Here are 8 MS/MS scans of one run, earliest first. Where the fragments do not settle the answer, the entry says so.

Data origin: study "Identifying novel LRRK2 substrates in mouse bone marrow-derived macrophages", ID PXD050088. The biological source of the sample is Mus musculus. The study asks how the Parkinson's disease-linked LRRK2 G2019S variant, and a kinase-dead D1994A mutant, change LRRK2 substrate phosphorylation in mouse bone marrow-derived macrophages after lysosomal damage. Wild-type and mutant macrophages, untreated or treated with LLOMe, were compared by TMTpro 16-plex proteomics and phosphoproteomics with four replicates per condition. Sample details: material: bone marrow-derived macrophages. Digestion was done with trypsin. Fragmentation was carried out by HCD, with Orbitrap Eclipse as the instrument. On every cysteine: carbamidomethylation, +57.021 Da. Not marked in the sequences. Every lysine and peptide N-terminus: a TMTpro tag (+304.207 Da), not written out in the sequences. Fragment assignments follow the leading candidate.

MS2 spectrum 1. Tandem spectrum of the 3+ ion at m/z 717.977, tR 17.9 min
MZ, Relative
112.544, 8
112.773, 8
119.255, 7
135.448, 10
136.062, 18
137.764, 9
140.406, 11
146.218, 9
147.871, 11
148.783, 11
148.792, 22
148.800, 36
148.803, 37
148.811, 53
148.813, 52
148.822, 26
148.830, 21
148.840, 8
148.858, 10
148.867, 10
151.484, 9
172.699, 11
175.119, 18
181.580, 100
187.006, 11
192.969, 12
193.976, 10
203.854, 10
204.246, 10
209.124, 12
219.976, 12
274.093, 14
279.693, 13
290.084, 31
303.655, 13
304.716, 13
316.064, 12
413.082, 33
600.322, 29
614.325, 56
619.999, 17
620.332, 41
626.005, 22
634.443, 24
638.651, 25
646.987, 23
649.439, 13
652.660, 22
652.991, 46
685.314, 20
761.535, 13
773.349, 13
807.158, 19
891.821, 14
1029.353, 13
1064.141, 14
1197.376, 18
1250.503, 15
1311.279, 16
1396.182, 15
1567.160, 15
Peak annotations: none made
Top hit: no reliable match
Neutral mass: 2150.909 Da

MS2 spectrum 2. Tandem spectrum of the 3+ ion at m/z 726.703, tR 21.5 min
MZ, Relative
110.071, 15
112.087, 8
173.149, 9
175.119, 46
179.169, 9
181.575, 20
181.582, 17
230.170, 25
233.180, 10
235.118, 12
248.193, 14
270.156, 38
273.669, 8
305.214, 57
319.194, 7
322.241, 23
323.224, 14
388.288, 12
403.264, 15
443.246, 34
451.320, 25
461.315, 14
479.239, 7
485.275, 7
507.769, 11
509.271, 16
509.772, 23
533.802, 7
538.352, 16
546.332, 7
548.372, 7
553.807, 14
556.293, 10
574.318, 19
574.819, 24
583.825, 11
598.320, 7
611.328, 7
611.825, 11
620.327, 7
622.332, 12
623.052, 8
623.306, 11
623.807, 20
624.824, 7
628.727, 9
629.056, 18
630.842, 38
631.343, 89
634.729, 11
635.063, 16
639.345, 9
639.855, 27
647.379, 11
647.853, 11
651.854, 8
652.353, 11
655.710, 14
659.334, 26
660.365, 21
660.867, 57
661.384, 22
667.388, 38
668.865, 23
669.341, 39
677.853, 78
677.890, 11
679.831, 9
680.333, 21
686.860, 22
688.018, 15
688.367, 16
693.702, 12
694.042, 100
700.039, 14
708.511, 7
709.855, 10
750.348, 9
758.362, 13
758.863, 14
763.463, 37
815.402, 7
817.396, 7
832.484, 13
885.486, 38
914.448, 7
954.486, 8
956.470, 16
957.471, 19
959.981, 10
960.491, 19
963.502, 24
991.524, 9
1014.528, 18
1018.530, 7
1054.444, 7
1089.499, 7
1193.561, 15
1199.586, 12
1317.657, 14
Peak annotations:
451.320	y1
538.352	y2
763.463	y4
461.315	b1
885.486	b5
443.246	b5++
1014.528	b6
507.769	b6++
556.293	b7++
624.824	b8++
832.484	y5-H3PO4
485.275	y6-H3PO4++
533.802	y7-H3PO4++
598.320	y8-H3PO4++
1317.657	b9-H3PO4
659.334	b9-H3PO4++
815.402	b12-H3PO4++
694.042	precursor-H3PO4+++
110.071	imm(H)
112.087	imm(R-NH3)
305.214	intact tag
Top hit: RAHTDEPHS(+79.97)PQSK
Match probability: 99%
Elemental formula: C77[13C]14H147N24[15N]4O31P | Species: Mus musculus | Neutral mass: 2177.087 Da | Order not fixed by the main ion series: A2-D5, P10-Q11

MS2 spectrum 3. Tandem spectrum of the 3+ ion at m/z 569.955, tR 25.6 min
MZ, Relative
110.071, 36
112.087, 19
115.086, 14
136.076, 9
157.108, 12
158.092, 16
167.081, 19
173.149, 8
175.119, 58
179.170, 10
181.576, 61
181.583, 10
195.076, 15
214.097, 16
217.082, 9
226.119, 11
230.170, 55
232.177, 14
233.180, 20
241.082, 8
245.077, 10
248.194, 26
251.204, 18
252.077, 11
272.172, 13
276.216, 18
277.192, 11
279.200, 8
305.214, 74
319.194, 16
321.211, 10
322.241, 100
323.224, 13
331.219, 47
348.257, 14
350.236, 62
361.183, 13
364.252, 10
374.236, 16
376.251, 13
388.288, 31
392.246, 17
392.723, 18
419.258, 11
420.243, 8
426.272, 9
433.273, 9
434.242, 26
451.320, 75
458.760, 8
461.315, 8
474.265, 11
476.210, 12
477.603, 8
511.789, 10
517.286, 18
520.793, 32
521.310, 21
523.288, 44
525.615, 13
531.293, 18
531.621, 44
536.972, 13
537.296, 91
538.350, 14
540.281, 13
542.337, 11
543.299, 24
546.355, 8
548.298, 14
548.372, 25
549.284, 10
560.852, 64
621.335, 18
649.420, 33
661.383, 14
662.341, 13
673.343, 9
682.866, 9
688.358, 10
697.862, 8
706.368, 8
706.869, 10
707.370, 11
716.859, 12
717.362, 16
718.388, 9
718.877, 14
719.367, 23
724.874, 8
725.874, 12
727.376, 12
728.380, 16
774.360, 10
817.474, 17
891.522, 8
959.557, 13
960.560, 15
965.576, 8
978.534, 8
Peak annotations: none made
Top hit: not identified
Neutral mass: 1706.843 Da

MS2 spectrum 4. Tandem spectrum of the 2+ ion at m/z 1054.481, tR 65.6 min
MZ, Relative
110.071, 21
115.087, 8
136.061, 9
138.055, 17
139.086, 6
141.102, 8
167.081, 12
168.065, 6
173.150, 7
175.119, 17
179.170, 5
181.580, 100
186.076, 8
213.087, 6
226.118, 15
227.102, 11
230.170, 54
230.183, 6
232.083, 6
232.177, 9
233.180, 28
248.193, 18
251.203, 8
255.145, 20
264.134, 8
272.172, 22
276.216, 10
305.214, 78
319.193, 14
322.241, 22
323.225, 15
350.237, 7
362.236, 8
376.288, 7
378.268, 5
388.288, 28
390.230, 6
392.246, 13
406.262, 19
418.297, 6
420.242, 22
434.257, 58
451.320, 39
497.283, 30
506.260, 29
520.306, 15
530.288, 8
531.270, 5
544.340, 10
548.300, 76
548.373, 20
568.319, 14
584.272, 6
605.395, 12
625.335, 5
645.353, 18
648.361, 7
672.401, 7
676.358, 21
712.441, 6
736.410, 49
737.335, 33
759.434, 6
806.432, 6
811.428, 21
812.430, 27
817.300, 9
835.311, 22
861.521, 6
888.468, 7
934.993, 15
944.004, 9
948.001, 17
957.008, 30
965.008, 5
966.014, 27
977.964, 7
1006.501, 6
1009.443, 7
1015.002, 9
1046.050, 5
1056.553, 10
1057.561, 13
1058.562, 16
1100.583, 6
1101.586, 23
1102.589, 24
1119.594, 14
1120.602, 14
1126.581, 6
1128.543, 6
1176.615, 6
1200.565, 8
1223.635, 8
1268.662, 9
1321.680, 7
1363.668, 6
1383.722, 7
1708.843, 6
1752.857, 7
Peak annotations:
175.119	y1
272.172	y2
497.283	y4
625.335	y5
392.246	b1
520.306	b2
648.361	b3
255.145	y2-NH3
305.214	intact tag
Top hit: SQQPPECGS(+79.97)QQPQPR
Match probability: 80%
Neutral mass: 2106.947 Da

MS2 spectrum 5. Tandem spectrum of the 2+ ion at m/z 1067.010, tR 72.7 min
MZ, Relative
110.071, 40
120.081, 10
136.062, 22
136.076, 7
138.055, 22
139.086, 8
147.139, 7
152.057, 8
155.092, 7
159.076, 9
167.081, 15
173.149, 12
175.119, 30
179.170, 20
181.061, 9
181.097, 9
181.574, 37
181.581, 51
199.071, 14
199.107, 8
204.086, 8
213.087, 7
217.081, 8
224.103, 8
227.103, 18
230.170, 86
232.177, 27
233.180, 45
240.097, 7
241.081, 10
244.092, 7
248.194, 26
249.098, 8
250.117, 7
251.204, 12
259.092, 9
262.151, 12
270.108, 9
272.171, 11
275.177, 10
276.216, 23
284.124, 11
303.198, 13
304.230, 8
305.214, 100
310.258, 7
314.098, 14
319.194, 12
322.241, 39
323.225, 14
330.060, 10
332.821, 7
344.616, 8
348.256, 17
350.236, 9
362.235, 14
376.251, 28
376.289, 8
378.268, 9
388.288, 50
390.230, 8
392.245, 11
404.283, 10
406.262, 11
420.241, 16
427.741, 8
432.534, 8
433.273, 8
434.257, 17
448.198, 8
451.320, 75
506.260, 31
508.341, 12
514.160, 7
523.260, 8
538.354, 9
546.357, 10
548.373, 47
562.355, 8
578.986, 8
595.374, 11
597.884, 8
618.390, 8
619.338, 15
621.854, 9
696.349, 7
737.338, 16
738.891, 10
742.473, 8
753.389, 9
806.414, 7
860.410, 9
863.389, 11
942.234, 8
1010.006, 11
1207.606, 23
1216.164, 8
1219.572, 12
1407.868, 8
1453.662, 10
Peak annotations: none made
Top hit: no reliable match
Neutral mass: 2132.005 Da

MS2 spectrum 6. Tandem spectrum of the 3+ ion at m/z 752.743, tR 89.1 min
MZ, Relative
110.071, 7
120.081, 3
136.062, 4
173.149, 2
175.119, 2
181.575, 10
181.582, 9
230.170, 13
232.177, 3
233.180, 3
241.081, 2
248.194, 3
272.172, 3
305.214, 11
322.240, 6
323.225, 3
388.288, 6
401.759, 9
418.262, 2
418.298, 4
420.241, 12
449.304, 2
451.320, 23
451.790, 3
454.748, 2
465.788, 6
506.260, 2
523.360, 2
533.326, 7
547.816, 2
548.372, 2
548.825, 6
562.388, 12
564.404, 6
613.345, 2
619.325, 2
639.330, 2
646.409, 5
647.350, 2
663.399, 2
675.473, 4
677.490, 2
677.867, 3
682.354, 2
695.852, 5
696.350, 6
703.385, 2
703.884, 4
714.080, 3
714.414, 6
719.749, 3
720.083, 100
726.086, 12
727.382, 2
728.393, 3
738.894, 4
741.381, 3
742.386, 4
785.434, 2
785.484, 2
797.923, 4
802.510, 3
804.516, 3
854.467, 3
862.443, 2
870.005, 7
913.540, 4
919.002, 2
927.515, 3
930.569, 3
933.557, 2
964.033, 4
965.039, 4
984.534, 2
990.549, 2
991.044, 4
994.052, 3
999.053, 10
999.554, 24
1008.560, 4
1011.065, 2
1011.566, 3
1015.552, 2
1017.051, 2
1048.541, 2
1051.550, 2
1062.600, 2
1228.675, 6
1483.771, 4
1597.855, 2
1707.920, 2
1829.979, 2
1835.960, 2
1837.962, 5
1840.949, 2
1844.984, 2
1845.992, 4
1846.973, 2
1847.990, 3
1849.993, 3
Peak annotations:
451.320	y1
564.404	y2
547.816	y7++
613.345	y8++
797.923	y11++
862.443	y12++
919.002	y13++
420.241	b1
533.326	b2
305.214	intact tag
Top hit: DIEQLQMDNVMAIK
Match probability: 55%
Neutral mass: 2255.207 Da

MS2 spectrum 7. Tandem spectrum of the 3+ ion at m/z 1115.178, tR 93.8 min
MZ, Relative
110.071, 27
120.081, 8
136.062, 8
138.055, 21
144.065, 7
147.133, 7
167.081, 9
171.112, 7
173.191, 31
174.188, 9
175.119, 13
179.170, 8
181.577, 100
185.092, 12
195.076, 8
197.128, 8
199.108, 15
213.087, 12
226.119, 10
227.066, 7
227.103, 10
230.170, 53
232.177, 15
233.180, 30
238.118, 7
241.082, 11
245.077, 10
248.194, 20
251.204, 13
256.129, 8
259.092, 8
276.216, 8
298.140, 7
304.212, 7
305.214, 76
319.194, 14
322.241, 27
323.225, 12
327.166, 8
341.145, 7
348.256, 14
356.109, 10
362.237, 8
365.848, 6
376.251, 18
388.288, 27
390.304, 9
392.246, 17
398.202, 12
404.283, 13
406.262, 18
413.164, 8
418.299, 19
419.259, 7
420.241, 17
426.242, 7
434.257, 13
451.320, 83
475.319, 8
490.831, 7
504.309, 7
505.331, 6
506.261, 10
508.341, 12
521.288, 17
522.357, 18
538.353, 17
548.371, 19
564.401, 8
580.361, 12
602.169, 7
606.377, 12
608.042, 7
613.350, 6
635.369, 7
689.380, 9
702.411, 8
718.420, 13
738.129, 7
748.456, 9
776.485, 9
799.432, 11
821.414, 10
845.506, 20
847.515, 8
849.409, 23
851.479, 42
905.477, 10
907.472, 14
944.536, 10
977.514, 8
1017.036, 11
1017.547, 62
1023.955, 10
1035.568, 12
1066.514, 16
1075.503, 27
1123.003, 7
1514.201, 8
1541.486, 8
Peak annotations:
451.320	y1
538.353	y2
851.479	y5
426.242	y5++
420.241	b1
521.288	b2
689.380	b4
849.409	b5
1075.503	b7
392.246	a1
821.414	a5
120.081	imm(F)
305.214	intact tag
Top hit: DTPACPEPGPTDSFM(+15.99)TSS(+79.97)TIPESSK
Match probability: 25%
Other candidates: DTPACPEPGPTDSFM(+15.99)TS(+79.97)STIPESSK (confidence 20%); DTPACPEPGPTDS(+79.97)FM(+15.99)TSSTIPESSK (confidence 15%); DTPACPEPGPTDSFM(+15.99)T(+79.97)SSTIPESSK (confidence 15%)
Localization is not certain.
Neutral mass: 3342.512 Da

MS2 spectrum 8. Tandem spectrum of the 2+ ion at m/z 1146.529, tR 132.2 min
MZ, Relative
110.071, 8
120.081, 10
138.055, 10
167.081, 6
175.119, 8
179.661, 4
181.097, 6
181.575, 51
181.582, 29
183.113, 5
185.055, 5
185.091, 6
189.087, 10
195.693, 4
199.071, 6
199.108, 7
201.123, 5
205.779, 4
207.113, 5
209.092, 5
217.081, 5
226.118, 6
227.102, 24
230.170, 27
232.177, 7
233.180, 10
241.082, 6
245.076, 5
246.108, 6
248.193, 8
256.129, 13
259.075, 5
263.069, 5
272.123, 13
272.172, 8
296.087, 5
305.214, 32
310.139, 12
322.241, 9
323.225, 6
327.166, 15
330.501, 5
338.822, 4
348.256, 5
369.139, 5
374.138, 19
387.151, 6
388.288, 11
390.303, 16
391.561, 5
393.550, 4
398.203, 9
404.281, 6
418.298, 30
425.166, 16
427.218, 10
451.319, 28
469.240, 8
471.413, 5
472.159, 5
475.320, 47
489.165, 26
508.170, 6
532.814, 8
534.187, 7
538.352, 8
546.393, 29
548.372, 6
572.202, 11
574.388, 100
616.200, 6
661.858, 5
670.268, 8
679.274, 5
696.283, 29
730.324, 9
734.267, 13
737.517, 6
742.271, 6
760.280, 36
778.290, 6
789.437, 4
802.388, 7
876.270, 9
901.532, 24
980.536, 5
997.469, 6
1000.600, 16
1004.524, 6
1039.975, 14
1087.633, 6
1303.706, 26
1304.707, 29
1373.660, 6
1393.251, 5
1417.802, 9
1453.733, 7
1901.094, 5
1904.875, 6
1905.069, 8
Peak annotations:
876.270	y7
418.298	b1
475.320	b2
574.388	b3
901.532	b6
1000.600	b7
1087.633	b8
1303.706	b10
189.087	y2-H3PO4
778.290	y7-H3PO4
390.303	a1
546.393	a3
374.138	internal-PEM(+15.99)
427.218	internal-VPTE
489.165	internal-PEM(+15.99)D
305.214	intact tag
1304.707	b10 iso1
Top hit: LGVPTEVSTDIPEM(+15.99)DTS(+79.97)T
Match probability: 50%
Other candidates: LGVPTEVSTDIPEM(+15.99)DT(+79.97)ST (confidence 30%); LGVPTEVSTDIPEM(+15.99)DTST(+79.97) (confidence 20%)
Localization is not certain.
Neutral mass: 2291.043 Da